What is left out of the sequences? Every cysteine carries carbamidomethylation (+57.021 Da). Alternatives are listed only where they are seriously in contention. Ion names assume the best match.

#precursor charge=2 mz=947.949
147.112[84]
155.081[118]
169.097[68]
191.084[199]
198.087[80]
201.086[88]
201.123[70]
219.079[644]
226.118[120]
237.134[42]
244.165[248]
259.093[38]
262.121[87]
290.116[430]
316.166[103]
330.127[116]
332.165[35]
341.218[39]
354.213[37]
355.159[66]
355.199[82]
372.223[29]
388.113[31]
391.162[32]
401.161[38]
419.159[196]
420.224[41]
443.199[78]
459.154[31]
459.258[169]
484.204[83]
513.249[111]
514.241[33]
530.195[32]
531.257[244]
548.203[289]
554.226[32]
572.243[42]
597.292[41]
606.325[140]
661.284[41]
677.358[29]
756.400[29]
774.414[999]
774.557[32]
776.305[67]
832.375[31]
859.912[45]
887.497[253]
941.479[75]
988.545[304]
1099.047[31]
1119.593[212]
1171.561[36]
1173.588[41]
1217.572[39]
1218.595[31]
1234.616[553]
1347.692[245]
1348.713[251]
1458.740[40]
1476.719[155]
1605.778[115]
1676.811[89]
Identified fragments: y1 = 147.112; y2 = 244.165; y3 = 372.223; y4 = 459.258; y5 = 606.325; y6 = 677.358; y7 = 774.414; y8 = 887.497; y9 = 988.545; y10 = 1119.593; y11 = 1234.616; y12 = 1347.692; y14 = 1605.778; y15 = 1676.811; b2 = 219.079; b3 = 290.116; b4 = 419.159; b5 = 548.203; b6 = 661.284; b7 = 776.305; y3-H2O = 354.213; y3-NH3 = 355.199; y7-H2O = 756.400; y11-NH3 = 1217.572; y13-H2O = 1458.740; b2-CH4SO = 155.081; b3-CH4SO = 226.118; b4-CH4SO = 355.159; b5-CH4SO = 484.204; b5-H2O = 530.195; a2 = 191.084; a3 = 262.121; a4 = 391.162; internal PA = 169.097; internal AE = 201.086; internal EE = 259.093; internal PAF = 316.166; internal AEE = 330.127; internal PAFSQ = 531.257
ID: M[+15.9949]AAEEIDMTLPAFSQPK (high, 99%)
Bonds covered: 15 of 16; Protein: Phenylalanine--tRNA ligase alpha subunit (pheS, Q6MMJ2); Position in protein: 89-105; Protein's organism: Bdellovibrio bacteriovorus; Neutral mass: 1893.883 Da; Order taken from the database: M1-A2

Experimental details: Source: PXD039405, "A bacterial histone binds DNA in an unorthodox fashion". The sample: organism: Bdellovibrio bacteriovorus; material: cells; extract: whole cell extract; method: Q Exactive, HCD, 120 min gradient. Proteolytic enzyme: trypsin. For these spectra the fragmentation method was HCD.